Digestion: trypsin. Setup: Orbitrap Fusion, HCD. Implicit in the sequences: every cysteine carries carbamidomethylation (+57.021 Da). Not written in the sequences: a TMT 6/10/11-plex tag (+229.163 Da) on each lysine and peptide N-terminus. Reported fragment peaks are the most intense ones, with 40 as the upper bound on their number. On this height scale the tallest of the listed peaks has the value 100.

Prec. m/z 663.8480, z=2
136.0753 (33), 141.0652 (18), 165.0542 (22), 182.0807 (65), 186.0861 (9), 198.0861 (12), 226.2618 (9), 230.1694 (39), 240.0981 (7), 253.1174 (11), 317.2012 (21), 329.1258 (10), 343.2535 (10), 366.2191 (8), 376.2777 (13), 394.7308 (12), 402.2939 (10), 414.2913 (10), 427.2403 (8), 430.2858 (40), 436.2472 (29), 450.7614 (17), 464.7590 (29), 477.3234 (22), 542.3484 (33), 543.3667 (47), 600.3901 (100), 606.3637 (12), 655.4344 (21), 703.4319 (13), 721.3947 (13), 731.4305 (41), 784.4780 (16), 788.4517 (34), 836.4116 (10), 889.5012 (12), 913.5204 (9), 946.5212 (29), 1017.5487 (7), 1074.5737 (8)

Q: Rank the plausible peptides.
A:
#1 SIIGMGTGAGAY | confident

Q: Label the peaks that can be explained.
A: 600.3901 -> b4; 182.0807 -> y1; 543.3667 -> b3; 731.4305 -> b5; 430.2858 -> b2; 230.1694 -> cleaved tag; 788.4517 -> b6; 136.0753 -> Imm-Y; 946.5212 -> b8; 317.2012 -> b1; 703.4319 -> a5; 889.5012 -> b7; 253.1174 -> y2; 402.2939 -> a2; 186.0861 -> internal GAG; 1074.5737 -> b10; 1017.5487 -> b9

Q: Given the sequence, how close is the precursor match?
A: From the calculated m/z, 663.8499, an error of -2.8 ppm follows.

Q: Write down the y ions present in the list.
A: y1 and y2.